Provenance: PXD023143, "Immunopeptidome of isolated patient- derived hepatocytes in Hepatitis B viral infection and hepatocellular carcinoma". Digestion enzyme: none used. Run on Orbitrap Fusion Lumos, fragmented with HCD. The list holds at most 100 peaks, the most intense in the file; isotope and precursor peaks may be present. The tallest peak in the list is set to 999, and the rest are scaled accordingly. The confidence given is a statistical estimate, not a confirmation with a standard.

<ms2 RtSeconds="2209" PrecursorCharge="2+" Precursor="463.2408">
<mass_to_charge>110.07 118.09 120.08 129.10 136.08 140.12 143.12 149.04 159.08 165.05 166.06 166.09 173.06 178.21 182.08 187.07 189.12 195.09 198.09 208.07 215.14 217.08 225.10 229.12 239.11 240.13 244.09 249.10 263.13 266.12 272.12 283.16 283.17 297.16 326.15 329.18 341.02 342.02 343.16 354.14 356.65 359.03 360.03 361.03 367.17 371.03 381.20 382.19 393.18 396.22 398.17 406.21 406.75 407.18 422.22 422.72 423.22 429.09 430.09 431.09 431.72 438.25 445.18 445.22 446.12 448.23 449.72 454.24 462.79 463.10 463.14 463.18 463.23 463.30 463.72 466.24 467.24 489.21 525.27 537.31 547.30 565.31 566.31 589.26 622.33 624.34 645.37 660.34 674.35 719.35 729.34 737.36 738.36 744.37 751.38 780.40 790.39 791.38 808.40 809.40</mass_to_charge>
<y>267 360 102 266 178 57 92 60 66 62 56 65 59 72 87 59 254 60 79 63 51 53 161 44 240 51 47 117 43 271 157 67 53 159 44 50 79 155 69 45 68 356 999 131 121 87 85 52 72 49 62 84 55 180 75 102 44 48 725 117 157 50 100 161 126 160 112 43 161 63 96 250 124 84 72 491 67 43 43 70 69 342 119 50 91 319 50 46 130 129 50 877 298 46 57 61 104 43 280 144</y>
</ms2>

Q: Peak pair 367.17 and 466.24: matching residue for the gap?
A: Gap of 99.07 observed, consistent with residue mass 99.07 for valine (V).

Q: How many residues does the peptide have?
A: Number of residues: 9.

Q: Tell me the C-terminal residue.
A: That is valine (V).

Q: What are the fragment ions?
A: 118.09 -> y1 +V | 189.12 -> y2 +A | 266.12 -> b2 +HQ | 367.17 -> b3 +T | 466.24 -> b4 +V | 565.31 -> b5 +V | 283.16 -> b5++ | 622.33 -> b6 +G | 737.36 -> b7 +D | 808.40 -> b8 +A | 343.16 -> y4-H2O | 249.10 -> b2-NH3 | 448.23 -> b4-H2O | 547.30 -> b5-H2O | 719.35 -> b7-H2O | 790.39 -> b8-H2O | 438.25 -> a4 | 780.40 -> a8 | 454.24 -> precursor-H2O++ | 244.09 -> GDA internal | 272.12 -> VGD internal | 329.18 -> QTV internal | 110.07 -> imm(H) | 467.24 -> b4 isotope | 566.31 -> b5 isotope | 738.36 -> b7 isotope | 791.38 -> b8-H2O isotope | 809.40 -> b8 isotope

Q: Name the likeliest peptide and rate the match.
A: HQTVVGDAV, firm, 99%

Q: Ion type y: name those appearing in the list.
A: y1 and y2.

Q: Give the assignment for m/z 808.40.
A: It is b8 at m/z 808.40: the first 8 residues (HQTVVGDA), charge 1+.